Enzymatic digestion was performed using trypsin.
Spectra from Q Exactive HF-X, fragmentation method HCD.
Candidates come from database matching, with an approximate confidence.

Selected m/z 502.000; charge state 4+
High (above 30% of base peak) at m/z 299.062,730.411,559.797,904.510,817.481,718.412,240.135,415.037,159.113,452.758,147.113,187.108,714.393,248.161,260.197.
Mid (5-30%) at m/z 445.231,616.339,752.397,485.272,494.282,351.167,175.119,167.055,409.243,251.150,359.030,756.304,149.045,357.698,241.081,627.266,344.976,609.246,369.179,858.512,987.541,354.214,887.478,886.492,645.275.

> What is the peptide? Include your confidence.
EKEEEELMEKPQKETK (very high, 99%)

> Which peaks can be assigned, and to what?
147.113 [y1]; 240.135 [b2-H2O]; 248.161 [y2]; 354.214 [internal KPQ]; 369.179 [b3-H2O]; 485.272 [y8-H2O++]; 494.282 [y8++]; 559.797 [y9++]; 616.339 [y10++]; 627.266 [b5-H2O]; 645.275 [b5]; 730.411 [y6]; 756.304 [b6-H2O]; 858.512 [y7]; 987.541 [y8]